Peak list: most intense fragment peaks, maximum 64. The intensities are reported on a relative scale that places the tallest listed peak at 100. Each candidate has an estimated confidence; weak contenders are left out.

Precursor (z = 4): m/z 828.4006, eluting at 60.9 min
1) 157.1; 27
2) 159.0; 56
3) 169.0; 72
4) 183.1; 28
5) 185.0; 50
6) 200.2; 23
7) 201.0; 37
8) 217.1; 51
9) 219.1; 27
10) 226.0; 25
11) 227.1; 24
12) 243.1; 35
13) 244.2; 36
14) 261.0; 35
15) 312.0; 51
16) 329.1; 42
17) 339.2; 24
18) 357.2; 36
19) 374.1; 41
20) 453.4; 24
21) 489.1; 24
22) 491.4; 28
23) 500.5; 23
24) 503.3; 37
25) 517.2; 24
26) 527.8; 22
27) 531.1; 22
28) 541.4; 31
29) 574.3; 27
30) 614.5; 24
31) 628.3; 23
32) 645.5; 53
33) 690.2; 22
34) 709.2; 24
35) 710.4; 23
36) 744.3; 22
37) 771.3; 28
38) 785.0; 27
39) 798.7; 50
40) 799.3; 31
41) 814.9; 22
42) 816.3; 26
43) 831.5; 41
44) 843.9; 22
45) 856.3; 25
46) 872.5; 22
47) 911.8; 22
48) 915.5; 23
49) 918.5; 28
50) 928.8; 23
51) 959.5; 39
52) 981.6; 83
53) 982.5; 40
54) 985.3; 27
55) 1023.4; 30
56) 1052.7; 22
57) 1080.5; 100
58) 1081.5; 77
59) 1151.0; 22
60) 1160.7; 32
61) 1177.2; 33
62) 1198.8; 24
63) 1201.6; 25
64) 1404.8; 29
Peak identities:
mz,ion
261.0,y2
503.3,y4
574.3,y5
645.5,y6
831.5,y7
959.5,y8
185.0,b2
614.5,b6
981.6,b9
491.4,b9 2+
1080.5,b10
798.7,b15 2+
785.0,b22 3+
1404.8,b26 2+
243.1,y2-H2O
628.3,y6-NH3
157.1,a2
244.2,a3
159.0,imm(W)
982.5,b9 13C
1081.5,b10 13C
Rank 1: LASADRHTEVPTGTC[Carbamidomethyl]PVDPFEAQWAALENK, strong
Formula: C144H220N40O48S
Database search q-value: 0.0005
Organism: Homo sapiens
Measured neutral mass: 3309.573 Da
Order not shown by the fragments: L1-A2, S3-R6, H7-E9, P11-C15, P16-A22, L27-E28, N29-K30

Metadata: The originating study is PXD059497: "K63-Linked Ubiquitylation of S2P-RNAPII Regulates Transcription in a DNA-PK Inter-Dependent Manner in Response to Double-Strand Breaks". Sample source (organism): Homo sapiens. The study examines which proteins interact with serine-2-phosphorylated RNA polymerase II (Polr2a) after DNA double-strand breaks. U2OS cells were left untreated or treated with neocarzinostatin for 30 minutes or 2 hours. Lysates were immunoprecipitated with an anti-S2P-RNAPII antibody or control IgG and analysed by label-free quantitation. Sample details: strain: U2OS; material: cell lysate immunoprecipitate; treatment: neocarzinostatin; time: 2 h; antibody: S2P-RNAPII; extract: immunoprecipitation, on-bead digestion. Enzymatic digestion was performed using trypsin. MS/MS on Orbitrap Fusion Lumos, fragmentation by HCD. MS2 resolution: low (0.5 m/z tolerance).